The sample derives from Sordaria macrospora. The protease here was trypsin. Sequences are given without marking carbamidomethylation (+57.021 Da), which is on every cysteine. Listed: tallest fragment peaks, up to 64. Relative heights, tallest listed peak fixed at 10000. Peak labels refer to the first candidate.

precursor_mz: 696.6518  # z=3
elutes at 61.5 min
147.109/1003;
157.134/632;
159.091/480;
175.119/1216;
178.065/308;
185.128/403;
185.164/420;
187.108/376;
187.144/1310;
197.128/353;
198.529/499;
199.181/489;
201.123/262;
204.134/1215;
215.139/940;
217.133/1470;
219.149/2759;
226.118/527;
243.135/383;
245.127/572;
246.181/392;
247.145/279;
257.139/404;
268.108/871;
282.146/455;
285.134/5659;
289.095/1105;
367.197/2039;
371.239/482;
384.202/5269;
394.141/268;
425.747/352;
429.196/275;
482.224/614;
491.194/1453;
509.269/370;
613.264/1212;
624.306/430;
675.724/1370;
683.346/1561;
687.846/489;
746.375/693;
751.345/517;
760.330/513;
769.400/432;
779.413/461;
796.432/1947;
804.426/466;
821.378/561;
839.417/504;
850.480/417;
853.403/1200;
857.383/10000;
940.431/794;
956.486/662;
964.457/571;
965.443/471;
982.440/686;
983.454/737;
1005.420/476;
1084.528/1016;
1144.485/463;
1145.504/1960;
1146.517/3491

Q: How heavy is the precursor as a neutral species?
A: 2086.934 Da = 3 × (m/z − 1.00728).

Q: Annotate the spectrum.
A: {"y2": 204.134, "y3": 367.197, "y4": 482.224, "y5": 613.264, "y6": 760.330, "y7": 857.383, "y7²⁺": 429.196, "b2": 285.134, "b3": 384.202, "b6": 683.346, "b7": 796.432, "b9": 1084.528, "y2-NH3": 187.108, "a2": 257.139, "internal TL-CO": 187.144, "internal VP": 197.128, "internal TL": 215.139, "internal PF-CO": 217.133, "internal PF": 245.127, "internal CQ": 289.095, "internal FMD": 394.141, "internal PFMD": 491.194}

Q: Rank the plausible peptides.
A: {"FHVPTTLCQM[Oxidation]PFMDYGK": "secure, 99%"}